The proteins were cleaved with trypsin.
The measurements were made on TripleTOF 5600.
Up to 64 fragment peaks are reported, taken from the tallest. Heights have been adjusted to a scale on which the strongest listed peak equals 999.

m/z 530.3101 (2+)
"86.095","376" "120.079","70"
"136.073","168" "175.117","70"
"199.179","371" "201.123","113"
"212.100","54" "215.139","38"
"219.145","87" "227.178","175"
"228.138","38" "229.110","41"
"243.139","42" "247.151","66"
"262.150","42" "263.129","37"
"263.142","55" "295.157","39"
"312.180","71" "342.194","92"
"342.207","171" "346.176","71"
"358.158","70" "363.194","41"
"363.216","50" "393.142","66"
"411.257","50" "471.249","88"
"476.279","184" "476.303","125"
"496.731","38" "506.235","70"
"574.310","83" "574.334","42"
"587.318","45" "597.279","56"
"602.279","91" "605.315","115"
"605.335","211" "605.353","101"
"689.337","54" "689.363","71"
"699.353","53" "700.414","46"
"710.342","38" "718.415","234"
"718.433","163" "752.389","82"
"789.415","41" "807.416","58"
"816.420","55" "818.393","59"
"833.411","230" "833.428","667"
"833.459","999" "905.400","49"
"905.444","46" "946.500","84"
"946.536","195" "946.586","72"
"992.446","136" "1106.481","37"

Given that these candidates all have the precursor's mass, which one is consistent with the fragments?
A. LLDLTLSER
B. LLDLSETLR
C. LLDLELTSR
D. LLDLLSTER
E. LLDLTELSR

C - LLDLELTSR.

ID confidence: secure
Explained peaks:
ion	m/z
y1	175.117
y2	262.150
y3	363.194
y4	476.279
y5	605.335
y6	718.415
y7	833.428
y8	946.536
b2	227.178
b3	342.207
y3-NH3	346.176
y5-H2O	587.318
y7-NH3	816.420
a2	199.179
LDLE internal	471.249
immonium L/I	86.095